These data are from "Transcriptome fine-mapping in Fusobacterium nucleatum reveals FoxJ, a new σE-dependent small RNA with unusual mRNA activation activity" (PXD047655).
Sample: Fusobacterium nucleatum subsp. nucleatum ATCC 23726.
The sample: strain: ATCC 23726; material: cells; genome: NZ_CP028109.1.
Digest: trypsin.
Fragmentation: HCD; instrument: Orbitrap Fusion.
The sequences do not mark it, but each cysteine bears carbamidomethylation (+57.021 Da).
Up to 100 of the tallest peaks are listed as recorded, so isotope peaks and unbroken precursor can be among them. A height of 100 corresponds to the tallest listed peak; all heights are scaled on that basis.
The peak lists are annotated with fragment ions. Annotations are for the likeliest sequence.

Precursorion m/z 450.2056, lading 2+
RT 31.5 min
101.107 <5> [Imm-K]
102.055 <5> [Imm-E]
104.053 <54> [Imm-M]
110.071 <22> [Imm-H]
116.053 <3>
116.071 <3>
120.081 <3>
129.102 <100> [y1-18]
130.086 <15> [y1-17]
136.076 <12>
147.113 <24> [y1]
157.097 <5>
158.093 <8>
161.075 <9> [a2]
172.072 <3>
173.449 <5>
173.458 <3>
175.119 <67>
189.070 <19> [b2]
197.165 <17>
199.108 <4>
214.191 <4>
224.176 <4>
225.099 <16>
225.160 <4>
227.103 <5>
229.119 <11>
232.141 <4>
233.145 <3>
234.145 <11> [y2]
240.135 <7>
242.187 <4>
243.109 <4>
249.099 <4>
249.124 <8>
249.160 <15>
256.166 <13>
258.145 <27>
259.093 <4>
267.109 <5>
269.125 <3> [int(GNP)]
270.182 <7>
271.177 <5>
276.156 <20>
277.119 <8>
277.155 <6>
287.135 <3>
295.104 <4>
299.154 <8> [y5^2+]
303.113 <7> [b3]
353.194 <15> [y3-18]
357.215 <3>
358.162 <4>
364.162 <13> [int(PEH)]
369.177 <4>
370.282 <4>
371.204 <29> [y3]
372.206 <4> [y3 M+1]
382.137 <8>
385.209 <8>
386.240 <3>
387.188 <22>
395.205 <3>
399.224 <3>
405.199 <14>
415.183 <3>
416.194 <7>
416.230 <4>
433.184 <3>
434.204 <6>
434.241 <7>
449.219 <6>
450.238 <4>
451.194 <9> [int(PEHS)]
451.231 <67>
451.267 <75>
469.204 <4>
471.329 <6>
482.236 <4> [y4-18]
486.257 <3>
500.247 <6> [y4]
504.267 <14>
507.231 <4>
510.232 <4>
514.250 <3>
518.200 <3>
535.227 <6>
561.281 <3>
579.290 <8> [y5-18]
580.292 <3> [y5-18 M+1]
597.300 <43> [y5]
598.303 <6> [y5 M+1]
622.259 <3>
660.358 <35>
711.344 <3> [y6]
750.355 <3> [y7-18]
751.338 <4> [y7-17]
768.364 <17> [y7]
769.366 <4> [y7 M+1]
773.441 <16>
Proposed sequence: MGNPEHSK, probability 99%
Share of listed intensity explained: 40%
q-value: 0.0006
Source protein: Acetate kinase (ackA, Q8RED7)
Protein's organism: Fusobacterium nucleatum
Neutral mass: 898.397 Da